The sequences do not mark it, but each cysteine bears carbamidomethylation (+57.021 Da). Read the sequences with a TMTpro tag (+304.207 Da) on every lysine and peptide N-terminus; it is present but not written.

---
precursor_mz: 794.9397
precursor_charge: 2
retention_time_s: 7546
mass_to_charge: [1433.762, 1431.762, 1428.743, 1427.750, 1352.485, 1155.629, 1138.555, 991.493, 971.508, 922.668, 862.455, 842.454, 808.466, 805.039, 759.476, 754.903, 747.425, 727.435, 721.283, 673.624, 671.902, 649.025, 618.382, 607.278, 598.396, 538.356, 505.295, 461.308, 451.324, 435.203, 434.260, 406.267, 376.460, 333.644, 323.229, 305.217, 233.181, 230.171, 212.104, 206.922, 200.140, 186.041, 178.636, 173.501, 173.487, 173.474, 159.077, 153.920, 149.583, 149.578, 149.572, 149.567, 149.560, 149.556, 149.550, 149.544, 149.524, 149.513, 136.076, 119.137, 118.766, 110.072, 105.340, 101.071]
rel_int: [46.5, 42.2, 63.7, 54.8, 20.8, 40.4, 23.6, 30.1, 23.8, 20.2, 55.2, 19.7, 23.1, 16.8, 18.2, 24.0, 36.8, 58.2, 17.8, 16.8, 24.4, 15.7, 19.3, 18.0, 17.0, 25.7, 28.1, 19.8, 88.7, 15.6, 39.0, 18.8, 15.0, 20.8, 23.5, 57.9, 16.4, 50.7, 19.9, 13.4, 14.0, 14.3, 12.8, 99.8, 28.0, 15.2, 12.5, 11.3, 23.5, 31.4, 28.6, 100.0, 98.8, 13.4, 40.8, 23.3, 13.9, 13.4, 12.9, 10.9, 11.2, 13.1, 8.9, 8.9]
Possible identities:
#1 EALEN[Deamidated]EFK: confident
Modified residues: deamidation on N5
Mass error: +0.4 ppm
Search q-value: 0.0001
Species: Mus musculus
Stretches of unproven order: none
Fragment annotation: 451.324 -> y1 | 598.396 -> y2 | 727.435 -> y3 | 842.454 -> y4 | 971.508 -> y5 | 1155.629 -> y7 | 434.260 -> b1 | 505.295 -> b2 | 618.382 -> b3 | 747.425 -> b4 | 862.455 -> b5 | 991.493 -> b6 | 1138.555 -> b7 | 406.267 -> a1 | 305.217 -> cleaved tag

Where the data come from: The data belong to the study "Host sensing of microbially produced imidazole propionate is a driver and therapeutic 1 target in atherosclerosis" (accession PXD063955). The sample was obtained from Mus musculus. Digestion protease: trypsin. Spectra were recorded on Orbitrap Fusion using HCD fragmentation.